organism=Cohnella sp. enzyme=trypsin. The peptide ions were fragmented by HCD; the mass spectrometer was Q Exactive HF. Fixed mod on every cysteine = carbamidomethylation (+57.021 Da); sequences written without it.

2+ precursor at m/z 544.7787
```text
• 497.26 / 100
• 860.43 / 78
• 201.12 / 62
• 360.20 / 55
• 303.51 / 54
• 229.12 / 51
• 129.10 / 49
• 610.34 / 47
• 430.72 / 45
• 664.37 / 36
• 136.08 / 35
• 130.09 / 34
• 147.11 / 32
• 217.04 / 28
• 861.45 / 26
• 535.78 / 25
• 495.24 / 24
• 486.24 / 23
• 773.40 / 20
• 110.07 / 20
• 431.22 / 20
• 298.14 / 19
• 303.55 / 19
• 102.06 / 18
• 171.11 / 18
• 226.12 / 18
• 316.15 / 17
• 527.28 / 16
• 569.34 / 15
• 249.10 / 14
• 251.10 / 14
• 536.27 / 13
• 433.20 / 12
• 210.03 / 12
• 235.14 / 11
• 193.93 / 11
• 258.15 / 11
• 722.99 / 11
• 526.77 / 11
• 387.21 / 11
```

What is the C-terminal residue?
Arginine, R.

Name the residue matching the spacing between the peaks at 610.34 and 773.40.
The observed gap, 163.06, agrees with the residue mass of tyrosine (Y), 163.06.

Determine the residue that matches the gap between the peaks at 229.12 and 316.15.
The spacing comes out at 87.03. That corresponds to serine (S), residue mass 87.03.

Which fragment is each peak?
360.20 (y4), 497.26 (y5), 610.34 (y6), 773.40 (y7), 387.21 (y7++), 860.43 (y8), 430.72 (y8++), 495.24 (y9++), 229.12 (b2), 316.15 (b3), 486.24 (y9-H2O++), 298.14 (b3-H2O), 201.12 (a2), 535.78 (precursor-H2O++), 536.27 (precursor-NH3++), 251.10 (internal SY), 102.06 (immonium E), 110.07 (immonium H), 136.08 (immonium Y)

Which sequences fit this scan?
VESYIHGAGR
Confidence: 0.99

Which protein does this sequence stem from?
Elongation factor Ts (tsf, A0ABT6TH80, Cohnella hashimotonis), residues 61 to 70.

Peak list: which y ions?
y4, y5, y6, y7, y8 and y9.

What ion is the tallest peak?
You are looking at y5 at m/z 497.26, which corresponds to the last 5 residues (HGAGR), charge 1+.